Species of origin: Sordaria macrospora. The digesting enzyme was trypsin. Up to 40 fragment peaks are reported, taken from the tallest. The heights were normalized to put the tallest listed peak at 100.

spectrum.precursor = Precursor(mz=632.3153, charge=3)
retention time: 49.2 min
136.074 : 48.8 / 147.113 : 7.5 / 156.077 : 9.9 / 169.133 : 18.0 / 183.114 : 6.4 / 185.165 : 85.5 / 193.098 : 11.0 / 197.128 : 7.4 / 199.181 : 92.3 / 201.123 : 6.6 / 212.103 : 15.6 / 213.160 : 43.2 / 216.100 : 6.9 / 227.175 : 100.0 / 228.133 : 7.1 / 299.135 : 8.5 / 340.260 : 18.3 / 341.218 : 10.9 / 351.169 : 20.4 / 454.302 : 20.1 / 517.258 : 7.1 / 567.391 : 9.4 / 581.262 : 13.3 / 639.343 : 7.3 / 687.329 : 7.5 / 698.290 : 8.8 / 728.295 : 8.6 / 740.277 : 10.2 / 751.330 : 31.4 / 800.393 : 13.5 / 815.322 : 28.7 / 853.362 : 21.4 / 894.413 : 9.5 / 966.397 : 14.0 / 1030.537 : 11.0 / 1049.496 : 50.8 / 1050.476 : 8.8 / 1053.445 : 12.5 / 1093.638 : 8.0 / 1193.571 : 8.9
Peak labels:
147.11,y1 +K
351.17,y3 +GM(+15.99)
581.26,y5 +TE
728.30,y6 +M(+15.99)
815.32,y7 +S
227.18,b2 +IL
340.26,b3 +I
567.39,b5 +LN
517.26,y5-CH4SO
751.33,y7-CH4SO
199.18,a2
299.14,PNS internal
341.22,ILN internal
454.30,LILN internal
Interpretation: ILILNPNSSQSM(+15.99)TEGM(+15.99)K [almost certain, 99%]
Modifications: oxidation on M12 and oxidation on M16
Molecular formula: C78H135N21O29S2
Calculated monoisotopic mass: 1893.9176 Da
Precursor mass error: +3.4 ppm
Cleavages seen: 8 of 16
Species: Sordaria macrospora
Precursor neutral mass: 1893.924 Da
Order not shown by the fragments: L4-N5, P6-Q10, T13-E14, G15-M16